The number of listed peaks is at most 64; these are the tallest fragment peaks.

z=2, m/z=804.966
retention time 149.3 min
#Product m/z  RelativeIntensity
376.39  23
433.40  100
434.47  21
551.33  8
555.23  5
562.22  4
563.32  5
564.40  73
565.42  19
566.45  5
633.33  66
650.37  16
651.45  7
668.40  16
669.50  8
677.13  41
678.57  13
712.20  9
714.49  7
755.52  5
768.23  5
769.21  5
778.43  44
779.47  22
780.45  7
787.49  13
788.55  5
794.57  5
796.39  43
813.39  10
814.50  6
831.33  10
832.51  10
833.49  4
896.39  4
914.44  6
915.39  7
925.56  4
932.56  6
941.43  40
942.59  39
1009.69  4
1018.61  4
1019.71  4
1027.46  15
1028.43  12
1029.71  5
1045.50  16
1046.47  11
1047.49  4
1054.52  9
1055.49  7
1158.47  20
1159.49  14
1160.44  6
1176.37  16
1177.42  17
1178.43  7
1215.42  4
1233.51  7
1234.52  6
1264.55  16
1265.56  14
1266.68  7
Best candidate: VSASPLLYTLMGK[+229.1629]
P(correct): 99%
Matched intensity: 79%
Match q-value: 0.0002
Observed mass: 1607.917 Da
Residues whose order the peaks leave open: A3-S4, P5-L6
What each peak is:
376.39,y1
433.40,y2
434.47,y2 isotope
555.23,b6
564.40,y3
565.42,y3 isotope
633.33,y9 2+
650.37,b7-H2O
651.45,b7-H2O isotope
668.40,b7
669.50,b7 isotope
677.13,y4
712.20,y11 2+
755.52,y12 2+
778.43,y5
779.47,y5 isotope
796.39,p-H2O 2+
813.39,b8-H2O
814.50,b8-H2O isotope
831.33,b8
914.44,b9-H2O
932.56,b9
941.43,y6
1027.46,b10-H2O
1028.43,b10-H2O isotope
1045.50,b10
1046.47,b10 isotope
1054.52,y7
1055.49,y7 isotope
1158.47,b11-H2O
1159.49,b11-H2O isotope
1176.37,b11
1233.51,b12
1234.52,b12 isotope
1264.55,y9
1265.56,y9 isotope

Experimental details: The sample material stems from Mus musculus. Conditions of this sample: strain: C2C12; material: myoblast cells; treatment: APEX-galectin-1 proximity labeling; extract: streptavidin enrichment of biotinylated proteins. Proteolytic enzyme: trypsin. Mass spectrometer: Orbitrap Fusion. Fragmentation method: CID. Low-resolution MS/MS; allow 0.5 m/z on fragment masses.